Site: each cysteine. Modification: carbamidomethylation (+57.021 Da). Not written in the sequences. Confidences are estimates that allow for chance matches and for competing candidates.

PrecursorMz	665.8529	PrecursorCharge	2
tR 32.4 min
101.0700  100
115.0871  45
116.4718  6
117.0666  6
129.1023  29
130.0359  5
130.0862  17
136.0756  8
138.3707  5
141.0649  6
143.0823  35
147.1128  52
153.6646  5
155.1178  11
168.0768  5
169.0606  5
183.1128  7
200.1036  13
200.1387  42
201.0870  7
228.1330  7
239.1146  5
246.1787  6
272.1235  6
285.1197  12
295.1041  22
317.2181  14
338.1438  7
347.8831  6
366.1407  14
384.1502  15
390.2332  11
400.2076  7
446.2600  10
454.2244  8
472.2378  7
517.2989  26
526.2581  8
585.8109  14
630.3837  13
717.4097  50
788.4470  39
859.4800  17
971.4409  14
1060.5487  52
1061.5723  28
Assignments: y1+ +K at 147.11; y2+ +V at 246.18; y3+ +A at 317.22; y4+ +E at 446.26; y5+ +A at 517.30; y6+ +L at 630.38; y7+ +S at 717.41; y8+ +A at 788.45; y9+ +A at 859.48; y12+ +GGS at 1060.55; b2+ +AA at 143.08; y1-H2O+ at 129.10; y1-NH3+ at 130.09; y13-H2O++ at 585.81; a2+ at 115.09; internal AQ at 200.10; internal AE at 201.09; internal AEA at 272.12; immonium Q at 101.07
Candidate: AAQGGSAASLAEAVK
Reliability: 0.99
Next best: -
Elemental formula: C55H95N17O21 | Calculated mass: 1329.6888 Da | Share of listed intensity explained: 66% | Bond coverage: 11 of 14 | Protein: Uncharacterized protein (TPE_0441, S5ZK42) | Measured neutral mass: 1329.691 Da | Order not fixed by the main ion series: G4-S6

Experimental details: Sample details: organism: Treponema pedis; material: cell pellet. Digest: trypsin. The mass spectrometer used for acquisition was Q Exactive.